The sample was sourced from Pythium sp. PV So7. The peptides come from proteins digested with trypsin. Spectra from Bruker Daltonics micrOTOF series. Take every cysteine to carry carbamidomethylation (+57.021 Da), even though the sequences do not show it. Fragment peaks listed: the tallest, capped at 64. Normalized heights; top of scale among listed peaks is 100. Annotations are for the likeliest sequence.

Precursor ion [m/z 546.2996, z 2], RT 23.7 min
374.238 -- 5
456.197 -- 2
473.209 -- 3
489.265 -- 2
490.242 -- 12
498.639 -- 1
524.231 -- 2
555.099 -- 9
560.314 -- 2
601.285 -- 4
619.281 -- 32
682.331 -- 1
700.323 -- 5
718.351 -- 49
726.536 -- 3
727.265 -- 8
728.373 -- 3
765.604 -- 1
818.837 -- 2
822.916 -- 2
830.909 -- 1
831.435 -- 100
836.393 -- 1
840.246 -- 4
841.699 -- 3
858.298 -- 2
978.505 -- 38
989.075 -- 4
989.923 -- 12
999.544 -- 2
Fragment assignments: no assignments
Peptide: no peptide assigned
Observed mass: 1090.585 Da